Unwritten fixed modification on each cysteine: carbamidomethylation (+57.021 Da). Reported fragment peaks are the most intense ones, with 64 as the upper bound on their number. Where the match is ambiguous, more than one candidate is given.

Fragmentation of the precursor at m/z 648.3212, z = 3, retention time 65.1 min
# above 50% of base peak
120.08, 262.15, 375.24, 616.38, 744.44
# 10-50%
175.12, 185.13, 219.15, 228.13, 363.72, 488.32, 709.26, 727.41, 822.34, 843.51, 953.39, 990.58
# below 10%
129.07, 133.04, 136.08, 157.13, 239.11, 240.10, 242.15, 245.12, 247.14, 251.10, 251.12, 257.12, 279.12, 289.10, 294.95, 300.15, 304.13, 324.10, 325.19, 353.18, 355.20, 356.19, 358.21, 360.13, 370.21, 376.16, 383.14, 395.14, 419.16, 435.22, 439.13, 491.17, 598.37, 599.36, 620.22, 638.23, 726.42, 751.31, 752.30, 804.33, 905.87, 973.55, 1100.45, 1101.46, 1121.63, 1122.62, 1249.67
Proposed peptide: LADYCAGAMFVQQLLSR (confident)
Mods: only the fixed ones
Chemical formula: C85H135N23O25S2
Calculated mass: 1941.9441 Da
Precursor error: -1.2 ppm
Matched intensity: 89%
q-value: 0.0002
From protein: Ectonucleoside triphosphate diphosphohydrolase 2 (ENTPD2, Q9Y5L3)
Position in protein: 395-411
Protein's organism: Homo sapiens
Assigned peaks:
m/z 175.12: y(1)
m/z 262.15: y(2)
m/z 375.24: y(3)
m/z 488.32: y(4)
m/z 616.38: y(5)
m/z 744.44: y(6)
m/z 843.51: y(7)
m/z 990.58: y(8)
m/z 1249.67: y(11)
m/z 185.13: b(2)
m/z 300.15: b(3)
m/z 751.31: b(7)
m/z 822.34: b(8)
m/z 953.39: b(9)
m/z 1100.45: b(10)
m/z 245.12: y(2)-NH3
m/z 358.21: y(3)-NH3
m/z 598.37: y(5)-H2O
m/z 599.36: y(5)-NH3
m/z 726.42: y(6)-H2O
m/z 727.41: y(6)-NH3
m/z 363.72: y(6)-H2O^2
m/z 973.55: y(8)-NH3
m/z 804.33: b(8)-H2O
m/z 157.13: a(2)
m/z 129.07: int. AG
m/z 219.15: int. FV-CO
m/z 228.13: int. VQ
m/z 242.15: int. QL
m/z 247.14: int. FV
m/z 251.12: int. MF-CO
m/z 257.12: int. QQ
m/z 279.12: int. MF
m/z 289.10: int. CAG
m/z 324.10: int. YC
m/z 356.19: int. VQQ
m/z 360.13: int. CAGA
m/z 395.14: int. YCA
m/z 439.13: int. DYC
m/z 120.08: imm. F
m/z 133.04: imm. C(cam)
m/z 136.08: imm. Y

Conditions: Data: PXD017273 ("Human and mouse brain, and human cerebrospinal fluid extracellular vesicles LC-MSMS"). The study covers Homo sapiens and Mus musculus. Enzyme: trypsin. Which instrument and fragmentation? Q Exactive HF and HCD.